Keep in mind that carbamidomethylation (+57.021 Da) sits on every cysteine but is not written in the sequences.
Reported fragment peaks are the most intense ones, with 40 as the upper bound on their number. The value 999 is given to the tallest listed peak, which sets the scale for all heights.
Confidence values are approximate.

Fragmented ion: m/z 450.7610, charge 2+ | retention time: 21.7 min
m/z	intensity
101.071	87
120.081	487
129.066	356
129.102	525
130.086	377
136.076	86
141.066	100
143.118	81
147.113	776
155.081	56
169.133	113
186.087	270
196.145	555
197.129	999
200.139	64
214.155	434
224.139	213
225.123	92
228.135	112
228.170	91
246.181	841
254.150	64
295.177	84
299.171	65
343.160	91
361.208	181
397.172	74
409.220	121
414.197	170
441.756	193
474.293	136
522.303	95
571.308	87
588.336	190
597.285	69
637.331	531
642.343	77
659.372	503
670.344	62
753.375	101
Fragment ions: 246.181 y2 | 147.113 y1 | 637.331 b6-H2O | 129.102 y1-H2O | 659.372 y6 | 214.155 a2 | 130.086 y1-NH3 | 186.087 int AN | 224.139 b2-H2O | 441.756 p-H2O^2 | 588.336 y5 | 361.208 y3 | 414.197 int ANLD | 474.293 y4 | 409.220 b4-H2O | 228.135 int NL | 522.303 b5-H2O | 225.123 b2-NH3 | 228.170 y2-H2O | 343.160 int NLD | 571.308 y5-NH3 | 101.071 a1 | 295.177 b3-H2O | 642.343 y6-NH3 | 299.171 int IAN | 200.139 int NL-CO
Putative peptide: QIANLDVK
ID confidence: 0.99
Modifications: none | Chemical formula: C39H69N11O13 | Error: -0.2 ppm | Neutral mass: 899.507 Da | Cleavage: one end was not made by the enzyme | Order taken from the database: Q1-I2

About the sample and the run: The peptides result from digestion with trypsin. Peptides were fragmented with HCD and the spectra were recorded on Q Exactive HF.